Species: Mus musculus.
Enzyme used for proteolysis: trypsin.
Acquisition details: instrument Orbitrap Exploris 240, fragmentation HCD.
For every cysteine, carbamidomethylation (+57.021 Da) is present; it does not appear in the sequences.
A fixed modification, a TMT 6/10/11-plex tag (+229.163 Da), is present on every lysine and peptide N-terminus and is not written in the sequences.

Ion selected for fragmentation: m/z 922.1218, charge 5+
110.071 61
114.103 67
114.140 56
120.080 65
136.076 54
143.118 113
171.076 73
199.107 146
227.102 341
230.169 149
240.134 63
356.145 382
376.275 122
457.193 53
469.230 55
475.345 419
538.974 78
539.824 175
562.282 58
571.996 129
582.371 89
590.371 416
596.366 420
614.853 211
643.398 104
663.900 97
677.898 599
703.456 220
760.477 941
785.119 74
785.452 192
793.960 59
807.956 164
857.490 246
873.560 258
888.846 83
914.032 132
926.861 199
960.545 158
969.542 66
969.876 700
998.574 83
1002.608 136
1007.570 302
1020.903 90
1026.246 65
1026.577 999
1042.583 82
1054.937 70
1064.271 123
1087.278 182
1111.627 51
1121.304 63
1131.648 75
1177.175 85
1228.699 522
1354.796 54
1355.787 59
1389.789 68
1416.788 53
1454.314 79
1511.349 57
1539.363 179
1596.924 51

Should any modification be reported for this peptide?
No, nothing to report.

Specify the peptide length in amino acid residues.
Its length is 35 residues.

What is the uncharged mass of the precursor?
Mass (neutral) 4605.573 Da, computed as (m/z − 1.00728) × 5.

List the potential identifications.
AGPHKEIYPYVIQELRPTLNELGISTPEELGLDKV
Match confidence: almost certain

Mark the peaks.
y2 475.345, y3 590.371, y4 703.456, y5 760.477, y6 873.560, y7 1002.608, y8 1131.648, y9 1228.699, y9^2 614.853, y11 1416.788, b6^2 539.824, b7^2 596.366, b8 1354.796, b8^2 677.898, b10^2 807.956, b10^3 538.974, b11^2 857.490, b11^3 571.996, b12^2 914.032, b14^2 1042.583, b16^2 1177.175, b16^3 785.119, b19^3 888.846, b20^2 1389.789, b20^3 926.861, b21^2 1454.314, b21^3 969.876, b22^3 1007.570, b23^2 1539.363, b23^3 1026.577, b24^3 1064.271, b13-NH3^2 969.542, internal-PT 199.107, internal-PE 227.102, internal-PEE 356.145, internal-TPEE 457.193, internal-PEEL 469.230, internal-GLDK 643.398, imm. H 110.071, imm. Y 136.076, cleaved tag 230.169, b16^3+i 785.452

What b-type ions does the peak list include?
b6, b7, b8, b10, b11, b12, b14, b16, b19, b20, b21, b22, b23 and b24.